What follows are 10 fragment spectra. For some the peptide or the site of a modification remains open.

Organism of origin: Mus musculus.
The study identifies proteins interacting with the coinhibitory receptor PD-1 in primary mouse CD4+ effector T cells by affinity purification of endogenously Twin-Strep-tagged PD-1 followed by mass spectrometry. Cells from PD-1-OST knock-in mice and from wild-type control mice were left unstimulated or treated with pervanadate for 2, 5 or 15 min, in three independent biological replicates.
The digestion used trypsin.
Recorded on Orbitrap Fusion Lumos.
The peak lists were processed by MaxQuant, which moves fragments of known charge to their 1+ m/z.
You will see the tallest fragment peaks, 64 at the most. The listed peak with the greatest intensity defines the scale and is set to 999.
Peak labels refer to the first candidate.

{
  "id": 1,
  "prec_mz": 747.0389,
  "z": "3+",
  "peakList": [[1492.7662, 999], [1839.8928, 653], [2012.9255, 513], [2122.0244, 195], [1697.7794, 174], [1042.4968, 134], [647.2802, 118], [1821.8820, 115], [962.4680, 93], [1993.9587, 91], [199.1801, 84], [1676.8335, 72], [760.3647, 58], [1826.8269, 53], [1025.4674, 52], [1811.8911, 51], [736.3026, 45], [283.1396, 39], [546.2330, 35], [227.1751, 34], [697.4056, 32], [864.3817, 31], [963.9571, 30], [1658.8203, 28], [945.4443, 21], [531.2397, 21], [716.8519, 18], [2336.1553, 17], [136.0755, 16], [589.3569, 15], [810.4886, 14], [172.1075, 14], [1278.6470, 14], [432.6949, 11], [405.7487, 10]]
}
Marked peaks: none
What it could be: no reliable match

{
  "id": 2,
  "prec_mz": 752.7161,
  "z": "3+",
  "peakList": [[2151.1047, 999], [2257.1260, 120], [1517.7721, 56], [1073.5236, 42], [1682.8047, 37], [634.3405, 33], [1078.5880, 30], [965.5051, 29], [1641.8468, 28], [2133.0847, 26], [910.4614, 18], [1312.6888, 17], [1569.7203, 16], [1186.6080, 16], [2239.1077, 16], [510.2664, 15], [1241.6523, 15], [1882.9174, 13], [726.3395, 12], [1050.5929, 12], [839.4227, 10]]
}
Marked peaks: y4 (510.2664), y6 (726.3395), y7 (839.4227), y8 (910.4614), y9 (1073.5236), y10 (1186.6080), y13 (1517.7721)
What it could be:
1) KRH[+57.0215]EMPPHIYAITDTAYR 10%
2) [+57.0215]-KRHEMPPHIYAITDTAYR 10%
3) K[+57.0215]RHEMPPHIYAITDTAYR 5%
4) KRHEM[+57.0215]PPHIYAITDTAYR 5%

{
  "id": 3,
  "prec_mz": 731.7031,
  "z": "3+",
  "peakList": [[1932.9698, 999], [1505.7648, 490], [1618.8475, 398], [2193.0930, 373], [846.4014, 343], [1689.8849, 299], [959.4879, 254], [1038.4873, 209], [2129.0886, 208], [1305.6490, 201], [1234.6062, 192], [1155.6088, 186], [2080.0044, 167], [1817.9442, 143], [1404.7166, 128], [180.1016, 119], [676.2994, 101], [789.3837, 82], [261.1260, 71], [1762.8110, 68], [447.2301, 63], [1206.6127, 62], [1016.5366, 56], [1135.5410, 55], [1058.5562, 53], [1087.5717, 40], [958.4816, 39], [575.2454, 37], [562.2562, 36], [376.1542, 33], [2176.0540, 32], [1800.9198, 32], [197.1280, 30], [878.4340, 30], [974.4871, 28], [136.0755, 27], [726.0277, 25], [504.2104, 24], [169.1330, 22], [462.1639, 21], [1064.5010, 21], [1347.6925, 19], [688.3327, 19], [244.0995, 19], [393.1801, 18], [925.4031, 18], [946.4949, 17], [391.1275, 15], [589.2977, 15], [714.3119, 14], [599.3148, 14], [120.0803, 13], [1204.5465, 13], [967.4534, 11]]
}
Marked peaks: none
What it could be: no confident match

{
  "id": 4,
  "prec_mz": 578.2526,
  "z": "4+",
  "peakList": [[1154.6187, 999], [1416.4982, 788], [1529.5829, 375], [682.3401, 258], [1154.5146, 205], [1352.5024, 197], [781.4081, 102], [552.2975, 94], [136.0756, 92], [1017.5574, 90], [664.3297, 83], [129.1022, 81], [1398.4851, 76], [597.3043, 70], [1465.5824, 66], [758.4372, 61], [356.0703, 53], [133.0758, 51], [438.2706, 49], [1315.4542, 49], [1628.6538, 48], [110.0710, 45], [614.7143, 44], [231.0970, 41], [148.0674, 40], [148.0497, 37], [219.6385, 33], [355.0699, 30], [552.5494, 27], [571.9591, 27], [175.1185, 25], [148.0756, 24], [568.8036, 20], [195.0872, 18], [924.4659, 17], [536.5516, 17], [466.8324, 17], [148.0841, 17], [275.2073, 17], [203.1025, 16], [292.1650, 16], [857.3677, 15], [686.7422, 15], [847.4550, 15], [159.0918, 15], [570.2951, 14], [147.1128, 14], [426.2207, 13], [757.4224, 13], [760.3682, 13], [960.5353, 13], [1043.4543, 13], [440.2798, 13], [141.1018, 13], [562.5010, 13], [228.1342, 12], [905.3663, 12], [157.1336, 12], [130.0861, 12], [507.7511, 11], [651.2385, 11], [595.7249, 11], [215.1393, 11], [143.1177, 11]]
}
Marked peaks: y1 (147.1128), y2 (275.2073), y3 (438.2706), y3²⁺ (219.6385), y5 (682.3401), y6 (781.4081), b12 (1416.4982), b13 (1529.5829), b14 (1628.6538), y1-H2O (129.1022), y1-NH3 (130.0861), y5-H2O (664.3297), b12-CH4SO (1352.5024), b12-H2O (1398.4851), b13-CH4SO (1465.5824), internal LN (228.1342), internal YK (292.1650), imm. Y (136.0756)
What it could be:
1) TSQNSELNNM[+15.9949]QDLVEDYKK + a calcium ion in place of two protons (+37.947 Da) (site open) 40%

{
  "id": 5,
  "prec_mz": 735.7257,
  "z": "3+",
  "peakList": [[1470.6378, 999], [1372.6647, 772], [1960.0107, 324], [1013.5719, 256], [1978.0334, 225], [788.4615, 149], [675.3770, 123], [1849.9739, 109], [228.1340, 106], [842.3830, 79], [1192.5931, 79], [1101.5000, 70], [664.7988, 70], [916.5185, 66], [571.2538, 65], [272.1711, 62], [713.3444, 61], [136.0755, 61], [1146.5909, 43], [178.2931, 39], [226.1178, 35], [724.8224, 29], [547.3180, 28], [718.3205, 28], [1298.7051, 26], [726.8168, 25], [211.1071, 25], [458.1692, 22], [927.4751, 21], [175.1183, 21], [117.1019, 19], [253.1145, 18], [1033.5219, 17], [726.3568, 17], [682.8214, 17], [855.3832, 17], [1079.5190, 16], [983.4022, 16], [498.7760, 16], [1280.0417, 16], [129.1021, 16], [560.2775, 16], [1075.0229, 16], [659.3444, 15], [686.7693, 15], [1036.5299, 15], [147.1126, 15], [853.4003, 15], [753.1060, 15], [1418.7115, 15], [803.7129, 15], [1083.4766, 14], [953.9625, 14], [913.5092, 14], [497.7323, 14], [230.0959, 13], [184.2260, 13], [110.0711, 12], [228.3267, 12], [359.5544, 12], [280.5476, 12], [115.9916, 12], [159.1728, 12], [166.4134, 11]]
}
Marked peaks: y1 (175.1183), y5 (547.3180), y6 (675.3770), y7 (788.4615), y8 (916.5185), y9 (1013.5719), y12 (1298.7051), y17 (1849.9739), y18 (1978.0334), b2 (228.1340), b10 (1079.5190), b11 (1192.5931), y9-NH3²⁺ (498.7760), y18-H2O (1960.0107), b2-NH3 (211.1071), imm. H (110.0711)
What it could be:
1) VQQAELHTGS[+27.9949]LPQIQSTALR 80%
2) VQQAELHT[+27.9949]GSLPQIQSTALR 5%

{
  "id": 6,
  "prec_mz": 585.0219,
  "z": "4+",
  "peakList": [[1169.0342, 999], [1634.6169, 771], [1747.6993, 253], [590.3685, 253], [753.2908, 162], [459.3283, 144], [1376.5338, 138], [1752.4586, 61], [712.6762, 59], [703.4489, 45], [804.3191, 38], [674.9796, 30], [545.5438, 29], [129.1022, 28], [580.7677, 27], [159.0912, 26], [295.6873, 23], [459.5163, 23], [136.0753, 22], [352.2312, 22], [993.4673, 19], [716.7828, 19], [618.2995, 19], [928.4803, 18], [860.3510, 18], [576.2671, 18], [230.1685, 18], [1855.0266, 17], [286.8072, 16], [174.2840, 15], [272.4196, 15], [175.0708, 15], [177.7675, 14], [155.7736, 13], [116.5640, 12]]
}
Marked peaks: y4 (459.3283), y4²⁺ (230.1685), y5 (590.3685), y5²⁺ (295.6873), y6 (703.4489), y6²⁺ (352.2312), b11 (1376.5338), b13 (1634.6169), b14 (1747.6993), y1-H2O (129.1022), parent-NH3⁴⁺ (580.7677), parent²⁺ (1169.0342), imm. Y (136.0753)
What it could be:
1) SDLEMQYETLQEELMALKK plus a calcium ion in place of two protons (+37.947 Da), site not determined 40%

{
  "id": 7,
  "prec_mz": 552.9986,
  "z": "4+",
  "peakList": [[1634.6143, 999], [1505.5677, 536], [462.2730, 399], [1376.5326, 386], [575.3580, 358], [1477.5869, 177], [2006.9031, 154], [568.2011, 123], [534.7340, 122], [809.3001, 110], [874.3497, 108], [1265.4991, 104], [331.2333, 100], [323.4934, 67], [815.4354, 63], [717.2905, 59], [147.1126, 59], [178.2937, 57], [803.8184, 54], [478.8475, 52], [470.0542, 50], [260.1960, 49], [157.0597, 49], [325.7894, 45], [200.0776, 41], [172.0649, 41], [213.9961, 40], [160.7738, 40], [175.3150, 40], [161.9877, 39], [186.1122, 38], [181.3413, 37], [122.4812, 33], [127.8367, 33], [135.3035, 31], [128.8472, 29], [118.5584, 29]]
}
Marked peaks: y1 (147.1126), y2 (260.1960), y3 (331.2333), y4 (462.2730), y5 (575.3580), y16 (2006.9031), b11 (1376.5326), b12 (1505.5677), b13 (1634.6143), y7-H2O (815.4354), a12 (1477.5869)
What it could be:
1) SDLEMQYETLQEELMALK plus a calcium ion in place of two protons (+37.947 Da), site not determined 40%

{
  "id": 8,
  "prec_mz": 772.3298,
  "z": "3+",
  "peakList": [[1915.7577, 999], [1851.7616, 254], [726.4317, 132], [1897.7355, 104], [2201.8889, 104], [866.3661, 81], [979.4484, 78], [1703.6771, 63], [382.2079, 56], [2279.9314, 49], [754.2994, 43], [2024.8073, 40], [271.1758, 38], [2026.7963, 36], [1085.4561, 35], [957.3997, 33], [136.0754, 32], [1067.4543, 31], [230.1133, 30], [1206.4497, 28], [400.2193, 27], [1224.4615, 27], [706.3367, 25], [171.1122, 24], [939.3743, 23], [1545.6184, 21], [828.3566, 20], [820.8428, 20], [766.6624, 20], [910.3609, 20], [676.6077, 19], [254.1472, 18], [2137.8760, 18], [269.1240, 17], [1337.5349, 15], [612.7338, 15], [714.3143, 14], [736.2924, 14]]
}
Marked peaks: none
What it could be: no confident match

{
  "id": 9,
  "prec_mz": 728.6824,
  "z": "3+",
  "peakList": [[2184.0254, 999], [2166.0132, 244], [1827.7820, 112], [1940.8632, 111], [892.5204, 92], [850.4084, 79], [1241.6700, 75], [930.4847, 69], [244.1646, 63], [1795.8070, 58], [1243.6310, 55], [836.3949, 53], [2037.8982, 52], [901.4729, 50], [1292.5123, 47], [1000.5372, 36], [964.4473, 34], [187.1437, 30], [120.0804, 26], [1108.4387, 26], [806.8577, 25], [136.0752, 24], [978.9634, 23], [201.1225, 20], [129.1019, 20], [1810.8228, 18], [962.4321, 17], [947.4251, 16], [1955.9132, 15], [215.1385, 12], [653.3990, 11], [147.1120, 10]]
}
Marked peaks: y1 (147.1120), y2 (244.1646), y6 (653.3990), y9 (892.5204), y16²⁺ (850.4084), y18 (1955.9132), b11 (1292.5123), b17 (1827.7820), b18 (1940.8632), y1-H2O (129.1019), y17-NH3 (1810.8228), a2 (201.1225), parent (2184.0254)
What it could be:
1) EVQQPSMPVEEPAAPAQLPK, carrying a calcium ion in place of two protons (+37.947 Da) at an undetermined site 40%

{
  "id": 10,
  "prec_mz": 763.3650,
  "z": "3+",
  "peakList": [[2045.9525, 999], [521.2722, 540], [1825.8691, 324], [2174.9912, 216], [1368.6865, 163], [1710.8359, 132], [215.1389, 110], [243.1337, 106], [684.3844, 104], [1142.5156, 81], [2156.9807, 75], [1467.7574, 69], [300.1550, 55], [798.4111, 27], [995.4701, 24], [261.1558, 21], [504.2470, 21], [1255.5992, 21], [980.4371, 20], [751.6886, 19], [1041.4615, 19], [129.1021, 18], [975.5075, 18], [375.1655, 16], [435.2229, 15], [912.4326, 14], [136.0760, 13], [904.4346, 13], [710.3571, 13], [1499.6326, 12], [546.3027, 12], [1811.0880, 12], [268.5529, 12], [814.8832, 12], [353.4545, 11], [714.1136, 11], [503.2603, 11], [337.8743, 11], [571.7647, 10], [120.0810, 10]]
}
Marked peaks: y5 (546.3027), y8 (912.4326), y9 (1041.4615), y10 (1142.5156), y10²⁺ (571.7647), y11 (1255.5992), y12 (1368.6865), y13 (1467.7574), y14²⁺ (798.4111), y15 (1710.8359), y16 (1825.8691), y18 (2045.9525), y19 (2174.9912), b2 (243.1337), b3 (300.1550), y16-H2O²⁺ (904.4346), y19-H2O (2156.9807), a2 (215.1389), imm. Y (136.0760)
What it could be:
1) IEGYDDQVLITEH[+57.0215]GDLGNSR 60%
2) IEGYDDQVLITEHGD[+57.0215]LGNSR 10%